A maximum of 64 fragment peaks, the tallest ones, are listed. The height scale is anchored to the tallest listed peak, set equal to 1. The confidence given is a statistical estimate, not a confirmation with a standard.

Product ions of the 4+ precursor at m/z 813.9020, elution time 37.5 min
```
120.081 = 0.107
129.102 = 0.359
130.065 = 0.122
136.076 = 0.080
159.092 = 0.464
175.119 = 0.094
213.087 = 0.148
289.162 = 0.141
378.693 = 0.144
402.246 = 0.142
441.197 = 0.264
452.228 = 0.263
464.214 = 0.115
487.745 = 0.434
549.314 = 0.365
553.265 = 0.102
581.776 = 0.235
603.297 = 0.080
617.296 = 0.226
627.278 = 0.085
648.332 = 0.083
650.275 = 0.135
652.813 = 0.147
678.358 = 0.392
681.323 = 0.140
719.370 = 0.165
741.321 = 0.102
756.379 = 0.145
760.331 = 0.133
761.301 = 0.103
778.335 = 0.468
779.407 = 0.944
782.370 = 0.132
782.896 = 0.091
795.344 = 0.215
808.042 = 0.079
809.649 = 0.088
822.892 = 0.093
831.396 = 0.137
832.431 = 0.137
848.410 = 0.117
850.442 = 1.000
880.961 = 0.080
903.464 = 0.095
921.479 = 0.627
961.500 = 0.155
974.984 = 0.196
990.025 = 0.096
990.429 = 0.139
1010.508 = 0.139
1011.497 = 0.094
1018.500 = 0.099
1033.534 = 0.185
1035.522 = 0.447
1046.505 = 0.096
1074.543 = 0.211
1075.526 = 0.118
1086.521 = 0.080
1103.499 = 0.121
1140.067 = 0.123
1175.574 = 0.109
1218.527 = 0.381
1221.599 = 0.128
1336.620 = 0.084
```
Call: VDRFTHFAMGAAGMALKDSGLDLEAEDKTR (prob. 99%)
Formula: C139H222N40O46S2; Precursor mass error: +2.6 ppm; Bonds covered: 15 of 29; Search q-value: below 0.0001; Protein match: 3-oxoacyl-[acyl-carrier-protein] synthase 2 (Amuc_1327, B2UKM8); Location: 72-101; Observed mass: 3251.579 Da
What each peak is: 487.745 b8²⁺, 452.228 b7²⁺, 581.776 b10²⁺, 617.296 b11²⁺, 1074.543 y21²⁺, 974.984 y18²⁺, 719.370 y6, 961.500 y8, 652.813 b12²⁺, 756.379 b6, 378.693 b6²⁺, 681.323 b13²⁺, 1010.508 y19²⁺, 831.396 y7-NH3, 782.370 b15²⁺, 1140.067 y22²⁺, 848.410 y7, 1175.574 y23²⁺, 120.081 imm. F, 553.265 b9²⁺, 175.119 y1, 809.649 precursor-NH3⁴⁺, 648.332 y5, 880.961 y16²⁺
Further peaks fit a co-eluting peptide: DGKYGEQPDLDWNAATEFINR, charge 3, m/z 813.71; its peaks: 289.162 y2, 402.246 y3, 464.214 b4, 549.314 y4, 650.275 b6, 678.358 y5, 778.335 b7, 779.407 y6, 850.442 y7, 921.479 y8, 1035.522 y9, 1103.499 b10, 1218.527 b11, 1221.599 y10, 1336.620 y11

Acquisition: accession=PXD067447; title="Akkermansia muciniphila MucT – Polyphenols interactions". Sample: Akkermansia muciniphila ATCC BAA-835. The digesting enzyme was trypsin. Measured on Orbitrap Exploris 480 (HCD).